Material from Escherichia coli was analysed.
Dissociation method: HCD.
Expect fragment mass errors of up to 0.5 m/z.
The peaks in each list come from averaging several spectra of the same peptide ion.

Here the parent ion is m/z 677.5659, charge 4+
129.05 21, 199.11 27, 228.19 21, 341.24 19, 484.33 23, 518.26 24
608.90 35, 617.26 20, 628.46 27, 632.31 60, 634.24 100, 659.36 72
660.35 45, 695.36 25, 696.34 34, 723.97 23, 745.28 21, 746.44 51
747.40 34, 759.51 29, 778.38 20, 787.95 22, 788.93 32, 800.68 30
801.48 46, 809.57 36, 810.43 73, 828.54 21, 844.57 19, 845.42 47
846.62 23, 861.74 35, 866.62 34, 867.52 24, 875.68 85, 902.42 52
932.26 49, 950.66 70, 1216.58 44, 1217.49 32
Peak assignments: 518.26 [y5]; 746.44 [y7 +NN]; 845.42 [y8 +V]; 745.28 [b6]; 759.51 [b13 2+]; 875.68 [b15 2+ +TM]; 932.26 [b16 2+ +L]; 129.05 [y1-H2O]; 228.19 [y2-H2O]; 866.62 [b15-H2O 2+]; 632.31 [y6 or b5]
Peptide: HSEDYITAYAHNDTMLVNNGQSVK
Confidence in the match: 90%
Mods: none | Formula: C115H175N33O41S | Taxon: Escherichia coli | Stretches of unproven order: H1-I6, T7-D13, T14-M15, G20-K24